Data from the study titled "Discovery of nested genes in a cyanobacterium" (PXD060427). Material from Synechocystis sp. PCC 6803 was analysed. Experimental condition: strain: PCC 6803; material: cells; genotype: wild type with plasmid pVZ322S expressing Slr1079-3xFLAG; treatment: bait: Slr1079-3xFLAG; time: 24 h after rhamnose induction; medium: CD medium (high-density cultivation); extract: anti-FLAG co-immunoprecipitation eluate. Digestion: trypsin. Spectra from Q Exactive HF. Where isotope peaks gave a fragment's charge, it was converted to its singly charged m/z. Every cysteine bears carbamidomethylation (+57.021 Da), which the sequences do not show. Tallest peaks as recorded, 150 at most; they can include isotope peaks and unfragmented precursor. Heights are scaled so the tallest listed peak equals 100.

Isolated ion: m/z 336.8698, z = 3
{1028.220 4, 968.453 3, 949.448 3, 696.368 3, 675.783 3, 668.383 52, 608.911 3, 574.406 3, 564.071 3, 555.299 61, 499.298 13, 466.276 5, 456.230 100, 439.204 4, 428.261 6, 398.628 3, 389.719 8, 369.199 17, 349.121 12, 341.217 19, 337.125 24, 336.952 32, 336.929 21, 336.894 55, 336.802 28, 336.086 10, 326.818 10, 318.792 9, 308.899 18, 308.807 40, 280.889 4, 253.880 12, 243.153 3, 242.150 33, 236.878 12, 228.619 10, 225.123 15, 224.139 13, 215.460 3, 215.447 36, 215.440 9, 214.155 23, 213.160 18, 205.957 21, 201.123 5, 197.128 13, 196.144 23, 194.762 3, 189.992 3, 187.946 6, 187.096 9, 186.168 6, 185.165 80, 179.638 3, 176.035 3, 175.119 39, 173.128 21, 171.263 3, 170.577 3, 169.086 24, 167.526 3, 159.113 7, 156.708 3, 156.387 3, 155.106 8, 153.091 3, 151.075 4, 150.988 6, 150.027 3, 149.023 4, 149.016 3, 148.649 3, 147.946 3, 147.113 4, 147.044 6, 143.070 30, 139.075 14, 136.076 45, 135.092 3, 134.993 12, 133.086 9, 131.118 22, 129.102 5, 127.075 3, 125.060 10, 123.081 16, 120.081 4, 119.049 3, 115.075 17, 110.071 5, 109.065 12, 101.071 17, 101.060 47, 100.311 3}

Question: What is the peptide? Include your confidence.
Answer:
1. VLQLVSGHR, secure

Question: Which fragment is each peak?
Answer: 456.230 is y4, 185.165 is a2, 555.299 is y5, 668.383 is y6, 175.119 is y1, 341.217 is b3, 213.160 is b2, 369.199 is y3, 101.071 is Imm-Q, 228.619 is y4++, 389.719 is y7-H2O++, 186.168 is a2 iso1, 110.071 is Imm-H, 439.204 is y4-NH3

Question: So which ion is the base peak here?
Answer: The signal at m/z 456.230 is annotated y4: the last 4 residues (SGHR), charge 1+.